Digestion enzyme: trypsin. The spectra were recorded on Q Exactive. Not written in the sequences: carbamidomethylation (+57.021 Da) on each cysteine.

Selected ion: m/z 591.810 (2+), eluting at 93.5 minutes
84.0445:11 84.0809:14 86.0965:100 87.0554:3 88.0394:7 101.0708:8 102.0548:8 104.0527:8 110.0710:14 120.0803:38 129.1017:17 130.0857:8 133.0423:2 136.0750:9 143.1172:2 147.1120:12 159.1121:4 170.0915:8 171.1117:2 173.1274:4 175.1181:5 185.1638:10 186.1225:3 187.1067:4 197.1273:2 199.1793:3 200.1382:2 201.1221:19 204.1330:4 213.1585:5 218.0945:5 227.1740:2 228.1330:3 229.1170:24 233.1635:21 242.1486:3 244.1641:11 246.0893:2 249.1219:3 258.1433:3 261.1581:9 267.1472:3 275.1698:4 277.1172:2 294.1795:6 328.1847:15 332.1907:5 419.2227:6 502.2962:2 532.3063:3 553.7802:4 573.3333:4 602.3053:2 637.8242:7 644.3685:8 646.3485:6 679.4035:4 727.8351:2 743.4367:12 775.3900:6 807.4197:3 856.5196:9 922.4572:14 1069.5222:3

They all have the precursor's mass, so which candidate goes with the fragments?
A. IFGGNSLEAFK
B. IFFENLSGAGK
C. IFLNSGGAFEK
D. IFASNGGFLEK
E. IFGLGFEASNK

B

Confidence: 99%
Peak assignments: 86.0965 imm(L/I), 120.0803 imm(F), 233.1635 a2, 201.1221 int(LS), 129.1017 y1-H2O, 922.4572 y9, 84.0809 imm(K-NH3), 147.1120 y1, 84.0445 imm(E-H2O), 261.1581 b2, 102.0548 imm(E), 130.0857 y1-NH3, 646.3485 y7, 775.3900 y8, 419.2227 y5, 332.1907 y4, 275.1698 y3, 204.1330 y2, 187.1067 y2-NH3, 173.1274 int(LS-CO), 1069.5222 y10, 258.1433 y3-NH3, 228.1330 int(NL), 87.0554 imm(N), 532.3063 y6, 186.1225 y2-H2O, 249.1219 int(FE-CO), 277.1172 int(FE), 200.1382 int(NL-CO)